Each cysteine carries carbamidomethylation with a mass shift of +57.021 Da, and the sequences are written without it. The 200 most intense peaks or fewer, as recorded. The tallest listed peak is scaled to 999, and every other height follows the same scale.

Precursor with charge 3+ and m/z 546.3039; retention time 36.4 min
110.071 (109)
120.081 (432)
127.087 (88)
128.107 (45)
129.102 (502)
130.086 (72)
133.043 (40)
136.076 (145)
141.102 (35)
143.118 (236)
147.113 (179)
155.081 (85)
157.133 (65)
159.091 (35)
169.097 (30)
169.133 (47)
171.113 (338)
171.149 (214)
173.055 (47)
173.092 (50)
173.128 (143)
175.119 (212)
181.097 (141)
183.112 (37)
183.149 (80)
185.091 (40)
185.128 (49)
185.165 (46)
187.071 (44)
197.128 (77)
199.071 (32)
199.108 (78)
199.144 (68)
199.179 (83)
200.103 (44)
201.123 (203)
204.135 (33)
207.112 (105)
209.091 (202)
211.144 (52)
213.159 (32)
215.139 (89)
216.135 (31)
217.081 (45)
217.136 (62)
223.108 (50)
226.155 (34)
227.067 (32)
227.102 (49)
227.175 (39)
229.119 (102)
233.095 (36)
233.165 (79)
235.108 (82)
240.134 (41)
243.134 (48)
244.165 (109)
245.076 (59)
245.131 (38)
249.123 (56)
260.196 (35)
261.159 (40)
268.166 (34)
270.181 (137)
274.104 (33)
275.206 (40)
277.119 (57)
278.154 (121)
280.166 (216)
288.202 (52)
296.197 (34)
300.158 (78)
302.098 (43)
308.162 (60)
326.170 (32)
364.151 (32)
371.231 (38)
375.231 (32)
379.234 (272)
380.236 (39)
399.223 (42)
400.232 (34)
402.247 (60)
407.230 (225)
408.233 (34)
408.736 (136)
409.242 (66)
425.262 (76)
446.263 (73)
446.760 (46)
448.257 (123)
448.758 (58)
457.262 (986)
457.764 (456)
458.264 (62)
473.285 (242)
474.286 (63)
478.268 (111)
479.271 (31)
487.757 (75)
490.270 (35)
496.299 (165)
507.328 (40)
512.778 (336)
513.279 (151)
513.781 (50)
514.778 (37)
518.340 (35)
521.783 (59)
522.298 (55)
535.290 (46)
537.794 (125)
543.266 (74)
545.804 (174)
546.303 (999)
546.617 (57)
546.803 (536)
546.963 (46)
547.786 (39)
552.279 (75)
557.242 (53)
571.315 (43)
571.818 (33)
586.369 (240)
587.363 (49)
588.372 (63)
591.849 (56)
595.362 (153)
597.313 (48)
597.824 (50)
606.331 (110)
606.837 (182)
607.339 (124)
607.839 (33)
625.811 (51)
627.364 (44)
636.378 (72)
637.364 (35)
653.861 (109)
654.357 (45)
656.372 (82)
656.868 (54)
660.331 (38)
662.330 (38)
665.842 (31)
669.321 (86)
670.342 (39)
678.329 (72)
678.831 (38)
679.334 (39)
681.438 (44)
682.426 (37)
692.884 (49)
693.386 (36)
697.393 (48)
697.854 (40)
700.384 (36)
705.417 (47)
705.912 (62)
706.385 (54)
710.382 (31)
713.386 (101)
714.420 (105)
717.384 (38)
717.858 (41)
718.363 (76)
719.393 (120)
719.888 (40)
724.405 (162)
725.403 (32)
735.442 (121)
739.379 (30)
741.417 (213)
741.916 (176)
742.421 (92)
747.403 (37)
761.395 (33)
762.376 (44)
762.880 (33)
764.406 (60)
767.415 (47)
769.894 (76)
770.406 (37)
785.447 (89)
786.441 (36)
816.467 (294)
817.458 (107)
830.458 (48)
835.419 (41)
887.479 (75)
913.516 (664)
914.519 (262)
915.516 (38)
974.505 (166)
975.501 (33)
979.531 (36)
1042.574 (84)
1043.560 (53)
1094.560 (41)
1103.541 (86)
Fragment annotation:
  147.113 y1
  278.154 y2
  535.290 y4
  606.331 y5
  816.467 y7
  408.736 y7^2
  913.516 y8
  457.262 y8^2
  1042.574 y9
  521.783 y9^2
  571.315 y10^2
  606.837 y11^2
  656.372 y12^2
  705.912 y13^2
  227.102 b2
  326.170 b3
  129.102 y1-H2O
  130.086 y1-NH3
  448.257 y8-H2O^2
  512.778 y9-H2O^2
  597.824 y11-H2O^2
  697.393 y13-NH3^2
  209.091 b2-H2O
  308.162 b3-H2O
  407.230 b4-H2O
  478.268 b5-H2O
  706.385 b7-H2O
  199.108 a2
  546.303 parent^3
  270.181 internal VVA
  296.197 internal PVV
  300.158 internal AVE
  379.234 internal PPLA
  399.223 internal VAVE
  507.328 internal PPLAK
  380.236 internal PPLA isotope
  408.233 b4-H2O isotope
  409.242 y7^2 isotope
  448.758 y8-H2O^2 isotope
  457.764 y8^2 isotope
  458.264 y8^2 2nd isotope
  479.271 b5-H2O isotope
  513.279 y9-H2O^2 isotope
  513.781 y9-H2O^2 2nd isotope
  571.818 y10^2 isotope
  607.339 y11^2 isotope
  607.839 y11^2 2nd isotope
  656.868 y12^2 isotope
  914.519 y8 isotope
  915.516 y8 2nd isotope
Possible identities:
* EPVVAVEPPLAKEMK (high, 99%)
Mods: none
Chemical formula: C74H125N17O22S
Error: -0.4 ppm
Share of listed intensity explained: 41%
Backbone bonds with an ion: 11 of 14
Measured neutral mass: 1635.890 Da
Order not fixed by the main ion series: E1-P2, P9-L10, K12-E13

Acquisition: The sample: run type: standard. Tandem mass spectra were obtained by HCD. The peptides are synthetic standards.